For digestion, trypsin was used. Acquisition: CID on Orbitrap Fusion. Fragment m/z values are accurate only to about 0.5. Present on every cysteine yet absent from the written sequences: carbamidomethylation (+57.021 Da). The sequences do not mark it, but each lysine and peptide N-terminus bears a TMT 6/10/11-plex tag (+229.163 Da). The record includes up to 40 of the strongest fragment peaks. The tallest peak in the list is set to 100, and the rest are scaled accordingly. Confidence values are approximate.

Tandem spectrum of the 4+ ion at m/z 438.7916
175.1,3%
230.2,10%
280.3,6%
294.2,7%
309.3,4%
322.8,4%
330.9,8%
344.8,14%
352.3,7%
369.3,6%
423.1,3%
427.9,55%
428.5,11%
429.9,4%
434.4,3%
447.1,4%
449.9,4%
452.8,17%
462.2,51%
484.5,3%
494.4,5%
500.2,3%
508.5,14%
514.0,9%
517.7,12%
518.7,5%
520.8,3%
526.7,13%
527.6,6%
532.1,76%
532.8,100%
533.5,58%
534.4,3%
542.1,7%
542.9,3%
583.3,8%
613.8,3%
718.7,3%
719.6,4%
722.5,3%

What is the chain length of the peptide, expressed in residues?
The peptide has 9 residues.

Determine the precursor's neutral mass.
Multiplying (m/z − 1.00728) by 4 gives a neutral mass of 1751.137 Da.

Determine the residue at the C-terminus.
It is arginine (R).

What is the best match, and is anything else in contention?
KTPIQKPPR
Assignment confidence: 0.99
Other possibilities: n/a

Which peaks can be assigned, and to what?
y7++ = 532.8, y5++ = 427.9, b6+++ = 462.2, b2++ = 344.8, b8+++ = 526.7, b5++ = 514.0, y3 = 369.3, b4++ = 449.9, y6++ = 484.5, y1 = 175.1

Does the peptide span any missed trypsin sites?
The enzyme failed to cut after K1, giving a count of 1.

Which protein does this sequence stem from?
Scavenger receptor class F member 2 (SCARF2, Q96GP6), residues 845 to 853.